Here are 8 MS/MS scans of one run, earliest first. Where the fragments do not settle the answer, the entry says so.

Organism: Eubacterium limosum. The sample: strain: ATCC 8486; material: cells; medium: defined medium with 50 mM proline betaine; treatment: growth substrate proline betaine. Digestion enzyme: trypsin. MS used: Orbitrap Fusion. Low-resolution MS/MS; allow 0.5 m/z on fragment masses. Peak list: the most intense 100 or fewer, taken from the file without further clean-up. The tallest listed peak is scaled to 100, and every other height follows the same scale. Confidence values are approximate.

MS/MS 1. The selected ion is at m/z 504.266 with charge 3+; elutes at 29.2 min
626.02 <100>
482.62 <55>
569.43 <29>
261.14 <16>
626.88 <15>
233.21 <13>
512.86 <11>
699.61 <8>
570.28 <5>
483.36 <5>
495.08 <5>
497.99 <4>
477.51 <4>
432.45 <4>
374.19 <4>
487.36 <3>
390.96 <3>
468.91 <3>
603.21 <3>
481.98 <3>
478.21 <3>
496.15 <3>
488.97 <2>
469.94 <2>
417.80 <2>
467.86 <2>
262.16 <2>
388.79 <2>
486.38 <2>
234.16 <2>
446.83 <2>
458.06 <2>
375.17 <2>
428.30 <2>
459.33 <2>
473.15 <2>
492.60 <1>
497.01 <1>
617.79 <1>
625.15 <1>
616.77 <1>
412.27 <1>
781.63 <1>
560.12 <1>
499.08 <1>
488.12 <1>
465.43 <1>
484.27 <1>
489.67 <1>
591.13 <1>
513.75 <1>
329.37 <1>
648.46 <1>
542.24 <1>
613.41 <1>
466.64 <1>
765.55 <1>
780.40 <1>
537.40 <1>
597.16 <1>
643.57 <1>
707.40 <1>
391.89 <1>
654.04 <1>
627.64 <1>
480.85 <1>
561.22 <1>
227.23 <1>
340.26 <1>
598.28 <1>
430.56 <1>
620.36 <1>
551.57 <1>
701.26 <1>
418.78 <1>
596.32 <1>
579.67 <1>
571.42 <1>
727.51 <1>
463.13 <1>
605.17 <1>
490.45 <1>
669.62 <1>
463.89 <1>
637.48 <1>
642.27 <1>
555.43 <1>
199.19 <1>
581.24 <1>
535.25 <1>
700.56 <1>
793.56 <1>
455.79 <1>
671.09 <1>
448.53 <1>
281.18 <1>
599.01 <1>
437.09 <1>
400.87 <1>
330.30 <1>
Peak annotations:
512.86  y9^2
569.43  y10^2 +L
626.02  y11^2 +I
699.61  y12^2 +F
261.14  b2 +LF
374.19  b3 +I
487.36  b4 +L
233.21  a2
Sequence: LFILC(+57.02)SPHN(+0.98)PVGR
Conf.: probable
Modified residues: carbamidomethylation on C5 and deamidation on N9; Order taken from the database: C5-R13

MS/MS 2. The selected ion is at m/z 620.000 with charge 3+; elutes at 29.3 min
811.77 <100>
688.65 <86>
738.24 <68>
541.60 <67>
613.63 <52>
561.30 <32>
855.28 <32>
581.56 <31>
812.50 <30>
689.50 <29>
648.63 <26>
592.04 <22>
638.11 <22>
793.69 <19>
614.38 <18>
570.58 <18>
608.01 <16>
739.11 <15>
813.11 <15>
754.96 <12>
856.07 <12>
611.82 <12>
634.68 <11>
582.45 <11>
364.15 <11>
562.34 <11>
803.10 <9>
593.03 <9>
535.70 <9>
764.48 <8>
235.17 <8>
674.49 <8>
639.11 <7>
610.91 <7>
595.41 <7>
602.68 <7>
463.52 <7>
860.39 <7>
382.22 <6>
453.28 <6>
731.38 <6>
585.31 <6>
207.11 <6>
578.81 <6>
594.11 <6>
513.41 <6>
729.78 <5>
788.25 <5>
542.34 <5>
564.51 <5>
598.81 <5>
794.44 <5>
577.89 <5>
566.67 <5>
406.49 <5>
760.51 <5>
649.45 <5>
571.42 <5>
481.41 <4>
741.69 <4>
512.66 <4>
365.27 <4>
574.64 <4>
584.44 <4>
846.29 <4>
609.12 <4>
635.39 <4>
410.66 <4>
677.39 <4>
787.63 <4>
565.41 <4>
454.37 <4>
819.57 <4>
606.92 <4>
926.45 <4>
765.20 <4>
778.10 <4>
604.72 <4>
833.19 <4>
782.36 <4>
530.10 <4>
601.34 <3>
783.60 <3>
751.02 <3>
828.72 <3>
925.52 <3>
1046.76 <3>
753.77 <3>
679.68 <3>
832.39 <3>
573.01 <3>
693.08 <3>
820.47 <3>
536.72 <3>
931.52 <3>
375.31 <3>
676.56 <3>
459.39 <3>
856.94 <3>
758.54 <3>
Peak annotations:
375.31  y3 +SIR
561.30  y5 +GE
674.49  y6 +L
925.52  y8 +NH
581.56  y10^2 +HV
638.11  y11^2 +I
688.65  y12^2 +T
738.24  y13^2 +V
541.60  y14^3 +F
855.28  y15^2 +S
570.58  y15^3
235.17  b2 +FS
382.22  b3 +F
481.41  b4 +V
592.04  b10^2
648.63  b11^2 +L
793.69  y7-H2O
364.15  b3-H2O
811.77  y14^2 or y7
613.63  parent-H2O^3
562.34  y5+i
Sequence: FSFVTIHVNHLGESIR at M+2
Conf.: secure
Modified residues: none; Order taken from the database: H7-V8, N9-H10, G12-E13, S14-R16

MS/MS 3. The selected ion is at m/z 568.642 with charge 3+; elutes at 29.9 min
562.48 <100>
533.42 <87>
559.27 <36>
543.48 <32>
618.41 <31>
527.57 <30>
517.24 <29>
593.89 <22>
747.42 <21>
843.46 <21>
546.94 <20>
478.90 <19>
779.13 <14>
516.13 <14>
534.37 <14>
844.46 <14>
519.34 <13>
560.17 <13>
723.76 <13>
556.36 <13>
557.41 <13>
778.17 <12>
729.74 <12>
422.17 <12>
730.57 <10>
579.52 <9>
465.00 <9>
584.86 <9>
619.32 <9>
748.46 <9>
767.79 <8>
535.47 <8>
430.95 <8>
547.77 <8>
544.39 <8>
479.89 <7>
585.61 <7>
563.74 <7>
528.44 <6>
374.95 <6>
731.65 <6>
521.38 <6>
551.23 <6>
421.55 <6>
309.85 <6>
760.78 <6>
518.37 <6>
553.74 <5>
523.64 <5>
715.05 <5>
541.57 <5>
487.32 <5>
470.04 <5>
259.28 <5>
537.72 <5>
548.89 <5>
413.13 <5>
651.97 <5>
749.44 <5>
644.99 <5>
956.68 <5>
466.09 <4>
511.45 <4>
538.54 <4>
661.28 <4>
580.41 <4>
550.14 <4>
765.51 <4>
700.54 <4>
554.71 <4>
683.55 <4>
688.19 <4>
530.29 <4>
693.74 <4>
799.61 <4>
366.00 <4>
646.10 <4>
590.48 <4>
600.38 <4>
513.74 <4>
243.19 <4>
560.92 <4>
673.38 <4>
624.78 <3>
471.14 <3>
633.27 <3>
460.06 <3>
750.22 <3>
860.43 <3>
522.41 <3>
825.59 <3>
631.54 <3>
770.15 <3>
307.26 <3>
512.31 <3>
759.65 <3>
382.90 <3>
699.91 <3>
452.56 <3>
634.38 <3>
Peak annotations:
307.26  y2 +C(+57.02)K
517.24  y4 +PI
618.41  y5 +T
747.42  y6 +E
860.43  y7 +I
729.74  y12^2
843.46  b7
956.68  b8 +I
478.90  b8^2
543.48  b9^2 +E
593.89  b10^2 +T
779.13  b13^2 +PIC(+57.02)
584.86  b10-H2O^2
562.48  parent-H2O^3
518.37  y4+i
619.32  y5+i
748.46  y6+i
844.46  b7+i
Sequence: FPLKDIEIETPIC(+57.02)K at M+1
Conf.: secure
Modified residues: carbamidomethylation on C13; Source protein: Uracil phosphoribosyltransferase (upp, A0AAC9QXS5); Order taken from the database: F1-P2, L3-E7, P11-I12

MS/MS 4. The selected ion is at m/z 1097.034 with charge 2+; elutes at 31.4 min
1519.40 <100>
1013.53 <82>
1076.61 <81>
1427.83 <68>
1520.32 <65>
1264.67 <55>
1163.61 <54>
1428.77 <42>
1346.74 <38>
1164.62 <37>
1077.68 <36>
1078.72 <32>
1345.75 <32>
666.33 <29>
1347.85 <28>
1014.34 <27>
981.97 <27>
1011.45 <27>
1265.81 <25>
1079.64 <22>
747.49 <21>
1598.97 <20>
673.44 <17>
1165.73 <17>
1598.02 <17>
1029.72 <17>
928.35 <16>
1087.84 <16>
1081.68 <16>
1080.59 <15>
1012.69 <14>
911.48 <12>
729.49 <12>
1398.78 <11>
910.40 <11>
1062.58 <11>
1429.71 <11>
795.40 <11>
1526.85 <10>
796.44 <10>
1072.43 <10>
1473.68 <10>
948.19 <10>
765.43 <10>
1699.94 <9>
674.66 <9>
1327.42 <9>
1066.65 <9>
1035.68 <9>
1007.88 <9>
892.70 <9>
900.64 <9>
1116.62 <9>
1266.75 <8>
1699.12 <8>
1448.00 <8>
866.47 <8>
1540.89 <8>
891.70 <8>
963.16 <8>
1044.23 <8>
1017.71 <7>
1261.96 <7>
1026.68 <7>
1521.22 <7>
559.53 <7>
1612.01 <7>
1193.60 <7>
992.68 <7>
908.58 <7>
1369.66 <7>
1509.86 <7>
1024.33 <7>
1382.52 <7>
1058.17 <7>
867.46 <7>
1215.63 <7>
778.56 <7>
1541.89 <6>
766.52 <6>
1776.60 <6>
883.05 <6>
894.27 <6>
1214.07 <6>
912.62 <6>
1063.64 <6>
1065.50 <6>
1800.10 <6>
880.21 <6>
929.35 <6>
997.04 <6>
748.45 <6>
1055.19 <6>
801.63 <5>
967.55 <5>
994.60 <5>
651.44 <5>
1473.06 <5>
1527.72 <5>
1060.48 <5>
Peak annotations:
666.33  y5
795.40  y6 +E
908.58  y7 +L
1076.61  y9 +PA
1163.61  y10 +S
1264.67  y11 +T
1427.83  y12 +Y
1540.89  y13 +L
981.97  y17^2
765.43  b8
928.35  b9 +Y
1116.62  b11 +TS
1526.85  b15
747.49  b8-H2O
910.40  b9-H2O
911.48  b9-NH3
1011.45  b10-H2O
900.64  y16^2 or a9
1087.84  parent-H2O^2
912.62  b9-NH3+i
929.35  b9+i
1077.68  y9+i
1164.62  y10+i
1265.81  y11+i
1428.77  y12+i
1527.72  b15+i
1541.89  y13+i
Sequence: TAGYTTGLYTSPALETFNER at M+1
Conf.: secure
Modified residues: none; Order taken from the database: T1-G3, Y4-G7, P12-A13, T16-R20

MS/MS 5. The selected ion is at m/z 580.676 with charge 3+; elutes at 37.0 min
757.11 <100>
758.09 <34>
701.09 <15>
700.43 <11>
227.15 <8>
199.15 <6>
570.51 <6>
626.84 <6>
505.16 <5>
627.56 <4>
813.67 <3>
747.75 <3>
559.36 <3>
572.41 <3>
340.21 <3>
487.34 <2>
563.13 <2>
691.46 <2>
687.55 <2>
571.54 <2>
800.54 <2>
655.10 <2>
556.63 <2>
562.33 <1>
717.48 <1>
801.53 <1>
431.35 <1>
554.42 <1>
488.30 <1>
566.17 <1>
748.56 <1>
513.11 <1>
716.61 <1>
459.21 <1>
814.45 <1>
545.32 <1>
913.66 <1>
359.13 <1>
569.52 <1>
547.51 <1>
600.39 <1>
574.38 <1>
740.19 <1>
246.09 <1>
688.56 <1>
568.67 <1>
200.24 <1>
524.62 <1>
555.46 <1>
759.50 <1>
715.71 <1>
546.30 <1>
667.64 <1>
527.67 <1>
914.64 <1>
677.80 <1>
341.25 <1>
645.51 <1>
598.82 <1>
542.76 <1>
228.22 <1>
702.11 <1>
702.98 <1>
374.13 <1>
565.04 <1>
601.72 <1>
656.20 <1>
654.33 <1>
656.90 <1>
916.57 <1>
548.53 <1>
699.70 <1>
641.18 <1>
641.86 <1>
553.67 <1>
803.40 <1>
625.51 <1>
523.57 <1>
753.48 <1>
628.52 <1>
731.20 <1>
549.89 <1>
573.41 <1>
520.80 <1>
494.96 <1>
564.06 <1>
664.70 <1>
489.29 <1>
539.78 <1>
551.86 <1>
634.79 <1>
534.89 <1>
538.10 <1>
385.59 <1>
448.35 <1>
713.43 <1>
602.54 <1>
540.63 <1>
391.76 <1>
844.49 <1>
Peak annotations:
570.51  y11^2
626.84  y12^2 +I
700.43  y13^2 +F
757.11  y14^2 +L
505.16  y14^3
813.67  y15^2 +I
227.15  b2 +II
340.21  b3 +L
487.34  b4 +F
691.46  y13-H2O^2
199.15  a2
572.41  a5
Sequence: IILFIDELHTIVGAGK at M+1
Conf.: probable
Modified residues: none; Source protein: Chaperone protein ClpB (clpB, A0ABT5UIP6); Order taken from the database: D6-K16

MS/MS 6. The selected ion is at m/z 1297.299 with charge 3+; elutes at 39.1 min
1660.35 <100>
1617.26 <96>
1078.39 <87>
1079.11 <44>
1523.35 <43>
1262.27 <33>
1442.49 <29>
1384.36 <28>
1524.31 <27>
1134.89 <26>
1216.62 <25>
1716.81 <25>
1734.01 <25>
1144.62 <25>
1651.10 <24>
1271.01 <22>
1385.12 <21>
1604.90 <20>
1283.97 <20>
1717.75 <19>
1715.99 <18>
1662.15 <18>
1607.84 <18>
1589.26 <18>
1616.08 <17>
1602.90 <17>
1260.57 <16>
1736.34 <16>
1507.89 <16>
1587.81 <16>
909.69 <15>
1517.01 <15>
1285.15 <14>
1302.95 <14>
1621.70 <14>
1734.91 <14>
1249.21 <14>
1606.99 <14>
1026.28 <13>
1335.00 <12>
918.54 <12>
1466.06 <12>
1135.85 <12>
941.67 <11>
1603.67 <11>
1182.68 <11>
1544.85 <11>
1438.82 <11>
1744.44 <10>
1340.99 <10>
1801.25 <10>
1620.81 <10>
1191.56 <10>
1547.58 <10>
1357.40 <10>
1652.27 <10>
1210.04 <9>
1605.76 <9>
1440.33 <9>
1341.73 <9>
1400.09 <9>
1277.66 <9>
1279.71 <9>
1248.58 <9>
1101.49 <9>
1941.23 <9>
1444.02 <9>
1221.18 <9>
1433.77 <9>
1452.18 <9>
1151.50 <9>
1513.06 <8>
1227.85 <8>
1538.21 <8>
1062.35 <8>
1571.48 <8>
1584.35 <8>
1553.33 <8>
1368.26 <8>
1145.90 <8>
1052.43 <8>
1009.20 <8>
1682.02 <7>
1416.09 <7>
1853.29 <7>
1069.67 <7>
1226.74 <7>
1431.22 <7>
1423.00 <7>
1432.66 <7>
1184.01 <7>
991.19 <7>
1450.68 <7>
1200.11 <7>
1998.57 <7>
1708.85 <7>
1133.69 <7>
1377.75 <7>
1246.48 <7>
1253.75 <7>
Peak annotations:
918.54  y7
1248.58  y10 +SQD
1377.75  y11 +E
1078.39  y20^2
1134.89  y21^2 +I
1226.74  y23^2 +AI
1283.97  y24^2 +N
1340.99  y25^2 +N
1384.36  y26^2 +S
1523.35  y28^2 +YD
1587.81  y29^2 +E
1620.81  b15
1734.01  b16 +I
1744.44  b33^2
1432.66  y27-H2O^2
1144.62  y9-NH3 or y32^3
1716.81  b16-NH3 or y32^2
1734.91  b16+i
Sequence: LETLLSGEYDSNNAIISLHPGAGGTESQDWAEMLLR at M+2
Conf.: favoured

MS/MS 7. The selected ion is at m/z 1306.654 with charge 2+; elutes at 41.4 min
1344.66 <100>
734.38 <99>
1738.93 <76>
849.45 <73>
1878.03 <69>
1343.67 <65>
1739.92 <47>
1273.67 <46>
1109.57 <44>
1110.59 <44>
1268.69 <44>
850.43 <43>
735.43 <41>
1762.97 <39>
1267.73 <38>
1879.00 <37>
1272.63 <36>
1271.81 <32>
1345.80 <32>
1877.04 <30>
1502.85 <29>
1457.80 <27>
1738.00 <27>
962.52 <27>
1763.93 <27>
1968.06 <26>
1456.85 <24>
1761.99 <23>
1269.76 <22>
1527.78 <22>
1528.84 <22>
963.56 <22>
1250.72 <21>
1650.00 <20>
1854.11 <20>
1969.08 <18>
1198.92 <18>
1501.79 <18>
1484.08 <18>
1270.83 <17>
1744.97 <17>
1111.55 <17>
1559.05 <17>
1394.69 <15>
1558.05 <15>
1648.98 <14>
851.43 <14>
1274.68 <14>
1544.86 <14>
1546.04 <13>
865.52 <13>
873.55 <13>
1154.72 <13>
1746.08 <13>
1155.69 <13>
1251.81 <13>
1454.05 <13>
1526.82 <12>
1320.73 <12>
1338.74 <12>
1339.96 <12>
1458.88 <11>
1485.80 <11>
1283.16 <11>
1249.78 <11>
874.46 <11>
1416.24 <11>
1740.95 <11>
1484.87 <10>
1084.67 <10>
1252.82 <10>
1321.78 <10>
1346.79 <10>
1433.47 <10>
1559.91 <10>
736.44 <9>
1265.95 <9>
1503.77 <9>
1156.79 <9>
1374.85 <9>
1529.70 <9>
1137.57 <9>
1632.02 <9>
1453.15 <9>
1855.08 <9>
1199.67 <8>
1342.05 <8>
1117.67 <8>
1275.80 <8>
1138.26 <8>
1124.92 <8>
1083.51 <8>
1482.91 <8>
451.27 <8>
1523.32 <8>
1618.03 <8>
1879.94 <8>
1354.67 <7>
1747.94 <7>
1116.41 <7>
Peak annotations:
451.27  y4
734.38  y7 +PSV
849.45  y8 +D
962.52  y9 +I
1109.57  y10 +F
1272.63  y11 +Y
1343.67  y12 +A
1456.85  y13 +I
1527.78  y14 +A
1738.00  y16 +PL
1198.92  y22^2
873.55  b8
1083.51  b10 +PL
1154.72  b11 +A
1267.73  b12 +I
1338.74  b13 +A
1501.79  b14 +Y
1648.98  b15 +F
1761.99  b16 +I
1877.04  b17 +D
1137.57  b11-NH3
1249.78  b12-H2O
1250.72  b12-NH3
1320.73  b13-H2O
1744.97  b16-NH3
735.43  y7+i
850.43  y8+i
1251.81  b12-NH3+i
1457.80  y13+i
1528.84  y14+i
1746.08  b16-NH3+i
Sequence: TLGC(+57.02)VINDPLAIAYFIDPSVC(+57.02)SGK at M+2
Conf.: probable
Modified residues: carbamidomethylation on C4 and carbamidomethylation on C21; Order taken from the database: T1-L2, G3-D8, P9-L10, P18-V20, C21-K24

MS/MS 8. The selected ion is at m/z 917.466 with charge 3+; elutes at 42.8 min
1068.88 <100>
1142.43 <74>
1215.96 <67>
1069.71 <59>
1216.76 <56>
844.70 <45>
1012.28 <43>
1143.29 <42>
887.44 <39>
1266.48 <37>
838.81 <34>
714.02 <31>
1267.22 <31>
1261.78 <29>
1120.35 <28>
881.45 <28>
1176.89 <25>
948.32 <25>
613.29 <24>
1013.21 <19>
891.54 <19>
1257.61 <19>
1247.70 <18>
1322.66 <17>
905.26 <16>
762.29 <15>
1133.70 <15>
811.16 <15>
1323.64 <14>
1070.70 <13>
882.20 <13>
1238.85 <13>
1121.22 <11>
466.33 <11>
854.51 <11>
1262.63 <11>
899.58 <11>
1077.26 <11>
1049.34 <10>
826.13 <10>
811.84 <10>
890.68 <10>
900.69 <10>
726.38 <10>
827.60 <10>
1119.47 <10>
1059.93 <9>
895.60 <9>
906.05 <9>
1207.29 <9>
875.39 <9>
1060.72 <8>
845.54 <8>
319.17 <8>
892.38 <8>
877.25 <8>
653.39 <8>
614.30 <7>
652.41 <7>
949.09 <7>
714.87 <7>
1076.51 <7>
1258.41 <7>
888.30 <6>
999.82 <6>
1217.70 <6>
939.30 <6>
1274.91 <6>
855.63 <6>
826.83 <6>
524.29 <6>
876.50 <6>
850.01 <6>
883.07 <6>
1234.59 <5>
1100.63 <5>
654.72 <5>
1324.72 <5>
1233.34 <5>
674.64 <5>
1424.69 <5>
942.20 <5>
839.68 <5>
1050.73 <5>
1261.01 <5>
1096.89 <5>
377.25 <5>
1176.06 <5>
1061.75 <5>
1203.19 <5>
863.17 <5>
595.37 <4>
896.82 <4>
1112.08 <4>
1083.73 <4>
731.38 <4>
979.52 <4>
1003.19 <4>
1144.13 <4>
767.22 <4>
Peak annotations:
319.17  y3 +TQA
466.33  y4 +F
613.29  y5 +F
726.38  y6 +I
854.51  y7 +Q
1322.66  y11
899.58  y15^2
1049.34  y18^2 +DAL
652.41  b7
714.02  b14^2
762.29  b15^2 +P
826.83  b16^2 +E
891.54  b17^2 +E
948.32  b18^2 +L
1012.28  b19^2 +Q
1068.88  b20^2 +I
1142.43  b21^2 +F
1215.96  b22^2 +F
1266.48  b23^2 +T
595.37  y5-H2O
614.30  y5+i
855.63  y7+i
1323.64  y11+i
Sequence: LAAPEAVDALMDKTPEELQIFFTQA at M+2
Conf.: secure
Modified residues: none; Order taken from the database: L1-V7, D8-L10, M11-T14, Q24-A25